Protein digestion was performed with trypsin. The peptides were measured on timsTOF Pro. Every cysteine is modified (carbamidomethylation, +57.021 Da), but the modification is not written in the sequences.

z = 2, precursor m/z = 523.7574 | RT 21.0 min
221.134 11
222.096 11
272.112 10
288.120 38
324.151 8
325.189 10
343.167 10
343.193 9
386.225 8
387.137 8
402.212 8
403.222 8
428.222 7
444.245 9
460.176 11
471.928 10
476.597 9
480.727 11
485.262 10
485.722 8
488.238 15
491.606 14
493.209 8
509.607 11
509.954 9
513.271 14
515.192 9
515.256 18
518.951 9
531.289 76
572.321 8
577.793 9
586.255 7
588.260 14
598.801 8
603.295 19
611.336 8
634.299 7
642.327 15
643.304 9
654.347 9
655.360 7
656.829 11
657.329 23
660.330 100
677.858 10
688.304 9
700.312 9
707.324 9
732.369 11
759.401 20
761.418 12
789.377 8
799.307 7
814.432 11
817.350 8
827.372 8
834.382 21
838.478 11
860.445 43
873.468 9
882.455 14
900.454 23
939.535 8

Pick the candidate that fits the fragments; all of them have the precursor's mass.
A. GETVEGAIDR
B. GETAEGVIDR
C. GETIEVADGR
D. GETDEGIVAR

A (GETVEGAIDR). The b and y ions that match come to 6 for A, 4 for B, 3 for C and 3 for D.

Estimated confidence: firm
Fragment assignments:
b3 288.12
y3 403.22
y5-H2O 513.27
parent-NH3^2 515.26
y5 531.29
y6-H2O 642.33
y6-NH3 643.30
y6 660.33
y7 759.40
y8 860.45